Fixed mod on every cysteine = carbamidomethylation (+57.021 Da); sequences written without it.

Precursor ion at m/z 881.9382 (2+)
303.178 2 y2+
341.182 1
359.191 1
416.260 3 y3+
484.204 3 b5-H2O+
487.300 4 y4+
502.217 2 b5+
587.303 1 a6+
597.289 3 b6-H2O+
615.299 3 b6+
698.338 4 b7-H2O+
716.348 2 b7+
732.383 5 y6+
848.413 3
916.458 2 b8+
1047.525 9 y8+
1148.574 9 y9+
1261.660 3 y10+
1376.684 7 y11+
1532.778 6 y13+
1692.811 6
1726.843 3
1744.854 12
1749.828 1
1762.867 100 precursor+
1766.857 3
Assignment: ETGVDLTK[+72.0211]DNMALQR 0.90
Modifications: lactylation on K8
Formula: C72H123N21O28S
Calculated mass: 1761.8567 Da

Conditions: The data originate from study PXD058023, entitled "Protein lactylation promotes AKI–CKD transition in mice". Taxonomy: Mus musculus. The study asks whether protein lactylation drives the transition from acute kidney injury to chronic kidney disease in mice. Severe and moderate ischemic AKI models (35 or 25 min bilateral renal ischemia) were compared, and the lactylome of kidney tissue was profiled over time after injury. Sample conditions: material: kidney. The sample was digested using trypsin. Measured on timsTOF Pro. The software merged each recognised isotope cluster into one peak at charge 1.